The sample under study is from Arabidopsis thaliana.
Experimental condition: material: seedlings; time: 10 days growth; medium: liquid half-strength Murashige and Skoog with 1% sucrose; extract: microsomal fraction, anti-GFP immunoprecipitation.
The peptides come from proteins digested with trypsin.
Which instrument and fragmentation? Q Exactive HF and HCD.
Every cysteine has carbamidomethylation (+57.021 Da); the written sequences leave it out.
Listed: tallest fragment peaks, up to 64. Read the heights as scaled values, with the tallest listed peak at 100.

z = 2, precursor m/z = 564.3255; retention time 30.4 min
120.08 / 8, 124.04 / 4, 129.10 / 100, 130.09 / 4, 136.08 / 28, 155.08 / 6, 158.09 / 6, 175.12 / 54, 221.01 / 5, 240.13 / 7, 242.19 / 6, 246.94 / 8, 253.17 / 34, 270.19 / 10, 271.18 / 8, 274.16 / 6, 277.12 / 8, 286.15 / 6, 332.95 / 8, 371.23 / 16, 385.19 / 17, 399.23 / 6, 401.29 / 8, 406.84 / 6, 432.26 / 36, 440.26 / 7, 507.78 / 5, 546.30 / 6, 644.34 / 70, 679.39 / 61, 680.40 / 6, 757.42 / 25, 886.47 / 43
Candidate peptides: {"LKELPDSIGR": "99%"}
Modifications: none
Formula: C49H86N14O16
Explained intensity: 42%
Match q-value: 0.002
Order not shown by the fragments: P5-D6, S7-G9
Matched peaks:
m/z 158.09: y1-NH3
m/z 175.12: y1
m/z 242.19: b2
m/z 371.23: b3
m/z 432.26: y4
m/z 507.78: y9(2+)
m/z 644.34: y6
m/z 757.42: y7
m/z 886.47: y8